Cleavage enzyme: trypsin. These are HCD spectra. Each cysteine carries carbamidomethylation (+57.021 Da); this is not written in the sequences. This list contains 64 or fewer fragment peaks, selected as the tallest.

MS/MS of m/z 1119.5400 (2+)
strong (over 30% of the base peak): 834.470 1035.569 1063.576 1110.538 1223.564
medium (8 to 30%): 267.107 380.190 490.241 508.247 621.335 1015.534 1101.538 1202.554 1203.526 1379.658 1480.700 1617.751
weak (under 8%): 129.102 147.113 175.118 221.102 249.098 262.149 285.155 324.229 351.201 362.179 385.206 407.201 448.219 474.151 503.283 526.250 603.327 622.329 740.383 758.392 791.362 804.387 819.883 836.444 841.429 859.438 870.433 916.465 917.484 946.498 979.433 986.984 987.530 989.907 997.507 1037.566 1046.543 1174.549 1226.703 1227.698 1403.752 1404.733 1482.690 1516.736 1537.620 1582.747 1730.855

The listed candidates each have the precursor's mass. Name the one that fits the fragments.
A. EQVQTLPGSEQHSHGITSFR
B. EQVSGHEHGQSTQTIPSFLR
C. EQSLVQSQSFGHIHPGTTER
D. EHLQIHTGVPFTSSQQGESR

Answer: D

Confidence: almost certain, 99%
Marked peaks:
  1223.564 y11
  1110.538 prec-18^2
  1617.751 y15
  1379.658 y13
  1015.534 b9
  1480.700 y14
  508.247 b4
  621.335 b5
  490.241 b4-18
  380.190 b3
  267.107 b2
  1730.855 y16
  758.392 b6
  916.465 b8
  175.118 y1
  1516.736 b14-18
  791.362 y7
  249.098 b2-18
  448.219 y4
  859.438 b7
  997.507 b9-18
  987.530 a9
  603.327 b5-18
  262.149 y2
  740.383 b6-18
  362.179 b3-18
  841.429 b7-18
  979.433 y9